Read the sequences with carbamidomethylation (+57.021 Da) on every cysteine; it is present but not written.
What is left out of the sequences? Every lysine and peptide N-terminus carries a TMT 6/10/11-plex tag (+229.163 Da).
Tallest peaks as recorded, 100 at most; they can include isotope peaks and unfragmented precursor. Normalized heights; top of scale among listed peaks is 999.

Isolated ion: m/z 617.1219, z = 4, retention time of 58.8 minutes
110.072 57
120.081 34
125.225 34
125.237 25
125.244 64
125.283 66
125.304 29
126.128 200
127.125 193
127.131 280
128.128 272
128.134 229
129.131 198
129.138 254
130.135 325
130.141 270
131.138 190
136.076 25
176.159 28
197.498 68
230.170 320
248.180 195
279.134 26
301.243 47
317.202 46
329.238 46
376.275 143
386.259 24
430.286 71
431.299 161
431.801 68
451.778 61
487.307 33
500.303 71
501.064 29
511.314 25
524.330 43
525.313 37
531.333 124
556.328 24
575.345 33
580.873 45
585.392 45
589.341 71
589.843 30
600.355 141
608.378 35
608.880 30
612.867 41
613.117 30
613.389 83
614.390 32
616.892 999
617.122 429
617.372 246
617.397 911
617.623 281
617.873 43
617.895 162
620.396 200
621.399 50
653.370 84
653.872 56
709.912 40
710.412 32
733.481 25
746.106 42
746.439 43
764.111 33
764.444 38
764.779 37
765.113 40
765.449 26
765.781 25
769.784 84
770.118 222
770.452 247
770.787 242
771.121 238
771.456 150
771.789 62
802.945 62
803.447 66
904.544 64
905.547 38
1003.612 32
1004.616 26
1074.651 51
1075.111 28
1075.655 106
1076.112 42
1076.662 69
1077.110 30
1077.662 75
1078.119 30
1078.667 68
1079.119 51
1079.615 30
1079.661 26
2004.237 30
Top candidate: WKEFQQLADQKK (0.98)
PTMs: only the fixed ones | Mass error: -1.2 ppm | Explained intensity: 44% | Bond coverage: 7 of 11
Peak annotations: y1 +K (376.275) | y3++ +QK (431.299) | y5++ +AD (524.330) | y6++ +L (580.873) | b3++ +WKE (451.778) | b4++ +F (525.313) | b5++ +Q (589.341) | b6++ +Q (653.370) | b7++ +L (709.912) | b9++ +AD (802.945) | p-NH3++++ (612.867) | p++++ (617.122) | F immonium (120.081) | intact tag (230.170) | tag reporter (126.128) | tag reporter (127.125) | tag reporter (127.131) | tag reporter (128.128) | tag reporter (128.134) | tag reporter (129.131) | tag reporter (129.138) | tag reporter (130.135) | tag reporter (130.141) | tag reporter (131.138) | y3++ isotope (431.801) | b5++ isotope (589.843) | p-NH3++++ isotope (613.117) | p++++ isotope (617.372) | p++++ 2nd isotope (617.623) | p++++ 3rd isotope (617.873) | b6++ isotope (653.872) | b7++ isotope (710.412) | b9++ isotope (803.447)

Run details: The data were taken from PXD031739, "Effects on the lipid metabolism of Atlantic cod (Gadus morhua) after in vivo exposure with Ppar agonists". The sample is from Gadus morhua. Conditions of this sample: material: liver. Proteins were subjected to digestion with trypsin. The instrument in this experiment was Q Exactive; ions were fragmented by HCD.